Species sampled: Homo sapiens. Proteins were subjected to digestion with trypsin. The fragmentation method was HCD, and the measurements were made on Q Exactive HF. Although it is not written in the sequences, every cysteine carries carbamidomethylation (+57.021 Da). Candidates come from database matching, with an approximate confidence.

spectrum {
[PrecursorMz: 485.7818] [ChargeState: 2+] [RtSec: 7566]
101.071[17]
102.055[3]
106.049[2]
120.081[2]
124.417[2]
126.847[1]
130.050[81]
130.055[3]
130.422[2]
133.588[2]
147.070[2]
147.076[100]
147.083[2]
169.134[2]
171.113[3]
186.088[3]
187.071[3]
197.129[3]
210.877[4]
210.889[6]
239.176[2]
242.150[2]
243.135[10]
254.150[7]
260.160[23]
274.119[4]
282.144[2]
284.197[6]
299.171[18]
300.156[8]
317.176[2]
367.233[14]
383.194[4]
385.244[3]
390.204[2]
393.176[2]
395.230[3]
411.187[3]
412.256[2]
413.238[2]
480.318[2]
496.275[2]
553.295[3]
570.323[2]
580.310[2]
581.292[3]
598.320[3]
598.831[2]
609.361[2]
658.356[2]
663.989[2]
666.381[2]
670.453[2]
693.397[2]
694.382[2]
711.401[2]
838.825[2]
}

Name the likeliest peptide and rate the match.
LGQLEGLLQ [99%]

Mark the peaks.
147.08 is y1, 260.16 is y2, 171.11 is b2, 299.17 is b3, 412.26 is b4, 598.32 is b6, 711.40 is b7, 130.05 is y1-NH3, 242.15 is y2-H2O, 243.14 is y2-NH3, 413.24 is y4-NH3, 282.14 is b3-NH3, 395.23 is b4-NH3, 580.31 is b6-H2O, 581.29 is b6-NH3, 693.40 is b7-H2O, 694.38 is b7-NH3, 570.32 is a6, 186.09 is int(GQ), 187.07 is int(EG), 284.20 is int(GLL), 300.16 is int(LEG), 101.07 is Imm-Q, 102.06 is Imm-E

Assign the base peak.
The ion observed at m/z 147.076 is y1. It represents the last residue (Q), charge 1+.

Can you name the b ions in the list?
b2, b3, b4, b6 and b7.

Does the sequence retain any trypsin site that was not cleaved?
No missed sites.